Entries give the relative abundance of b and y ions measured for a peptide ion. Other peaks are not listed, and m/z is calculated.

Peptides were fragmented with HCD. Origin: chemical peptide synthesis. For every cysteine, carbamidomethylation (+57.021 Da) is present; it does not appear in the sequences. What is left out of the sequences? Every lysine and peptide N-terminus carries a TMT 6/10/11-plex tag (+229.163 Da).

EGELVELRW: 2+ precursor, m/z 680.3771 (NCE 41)
205.097 90 y(1)
359.213 210 b(1)
361.198 70 y(2)
416.234 90 b(2)
474.282 460 y(3)
545.277 819 b(3)
578.332 50 b(8)^2+
603.325 50 y(4)
658.361 999 b(4)
702.393 50 y(5)
757.429 579 b(5)
815.477 280 y(6)
886.472 689 b(6)
944.520 80 y(7)
999.556 150 b(7)
1001.541 270 y(8)

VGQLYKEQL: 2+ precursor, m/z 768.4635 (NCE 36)
132.102 10 y(1)
260.160 20 y(2)
329.239 999 b(1)
386.260 410 b(2)
514.319 809 b(3)
574.366 470 b(6)^2+
627.403 549 b(4)
638.887 959 b(7)^2+
702.916 639 b(8)^2+
746.461 500 y(4)
790.466 390 b(5)
909.524 430 y(5)
1022.608 230 y(6)
1147.724 20 b(6)
1150.667 90 y(7)
1207.688 599 y(8)

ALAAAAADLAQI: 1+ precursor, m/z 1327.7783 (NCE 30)
260.160 10 y(2)
301.207 140 b(1)
414.291 250 b(2)
485.328 380 b(3)
556.366 519 b(4)
627.403 639 b(5)
698.440 619 b(6)
769.477 370 b(7)
884.504 999 b(8)
997.588 450 b(9)
1068.625 370 b(10)
1196.684 140 b(11)

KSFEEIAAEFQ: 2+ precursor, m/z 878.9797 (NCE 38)
147.076 290 y(1)
294.145 240 y(2)
540.310 999 b(5)^2+
587.428 80 b(1)
596.853 629 b(6)^2+
632.371 889 b(7)^2+
667.890 440 b(8)^2+
674.460 30 b(2)
732.411 230 b(9)^2+
805.945 10 b(10)^2+
821.529 20 b(3)
950.571 70 b(4)
1079.614 170 b(5)
1192.698 70 b(6)
1263.735 70 b(7)
1334.772 40 b(8)
1463.815 30 b(9)

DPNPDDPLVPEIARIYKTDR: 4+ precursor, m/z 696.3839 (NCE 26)
175.119 120 y(1)
345.197 130 b(1)
455.612 20 y(9)^3+
530.977 210 y(11)^3+
556.293 410 b(3)
564.000 60 y(12)^3+
634.045 999 y(14)^3+
672.388 150 y(15)^3+
743.081 160 y(17)^3+
747.435 10 y(10)^2+
768.373 90 b(5)
795.962 909 y(11)^2+
813.446 60 y(19)^3+
845.496 140 y(12)^2+
870.139 100 b(19)^3+
883.399 420 b(6)
902.038 60 y(13)^2+
950.565 220 y(14)^2+
1008.078 80 y(15)^2+
1065.591 20 y(16)^2+
1093.536 60 b(8)
1114.118 20 y(17)^2+
1192.605 30 b(9)